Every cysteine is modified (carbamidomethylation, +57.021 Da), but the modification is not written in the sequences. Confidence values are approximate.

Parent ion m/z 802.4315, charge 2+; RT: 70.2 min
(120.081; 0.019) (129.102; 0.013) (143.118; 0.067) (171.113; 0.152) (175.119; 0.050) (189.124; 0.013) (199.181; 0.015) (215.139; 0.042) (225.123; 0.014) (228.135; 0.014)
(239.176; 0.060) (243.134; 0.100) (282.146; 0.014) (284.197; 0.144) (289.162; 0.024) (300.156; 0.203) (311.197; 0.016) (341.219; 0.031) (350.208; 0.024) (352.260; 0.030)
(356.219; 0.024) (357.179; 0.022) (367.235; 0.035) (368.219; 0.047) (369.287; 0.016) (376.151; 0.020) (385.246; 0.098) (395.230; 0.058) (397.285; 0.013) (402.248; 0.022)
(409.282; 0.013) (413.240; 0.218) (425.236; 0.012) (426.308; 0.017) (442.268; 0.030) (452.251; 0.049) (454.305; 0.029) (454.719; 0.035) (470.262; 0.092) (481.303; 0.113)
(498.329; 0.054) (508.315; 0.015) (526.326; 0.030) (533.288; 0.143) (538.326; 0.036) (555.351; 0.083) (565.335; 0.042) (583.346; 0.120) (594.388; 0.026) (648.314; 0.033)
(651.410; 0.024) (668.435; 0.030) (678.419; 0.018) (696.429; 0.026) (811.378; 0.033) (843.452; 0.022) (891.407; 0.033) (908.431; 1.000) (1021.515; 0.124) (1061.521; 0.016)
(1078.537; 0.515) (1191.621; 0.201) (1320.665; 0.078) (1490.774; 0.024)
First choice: IGLELGLPYDMLNR
Probability: 0.99
Alternatives: nothing close
Mods: none
Explained intensity: 82%
Cleavages seen: 13 of 13
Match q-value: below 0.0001
Order not fixed by the main ion series: none
Fragment matches: {"y7": 908.431, "y9": 1078.537, "b4": 413.240, "GLE internal": 300.156, "y10": 1191.621, "b2": 171.113, "b3": 284.197, "y4": 533.288, "y8": 1021.515, "b6": 583.346, "LE internal": 243.134, "a4": 385.246, "a6": 555.351, "y11": 1320.665, "a2": 143.118, "b4-H2O": 395.230, "a5": 498.329, "y1": 175.119, "b6-H2O": 565.335, "LE-CO internal": 215.139, "y7++": 454.719, "y6": 811.378, "y5": 648.314, "y7-NH3": 891.407, "a7": 668.435, "b5": 526.326, "b7": 696.429, "y13": 1490.774, "LEL internal": 356.219, "y2": 289.162, "y3": 402.248, "PYD internal": 376.151, "b7-H2O": 678.419, "b5-H2O": 508.315, "LN internal": 228.135, "GLE-H2O internal": 282.146, "LE-H2O internal": 225.123}

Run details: Sample origin: Photorhabdus laumondii. Protease used: trypsin. The instrument was Q Exactive.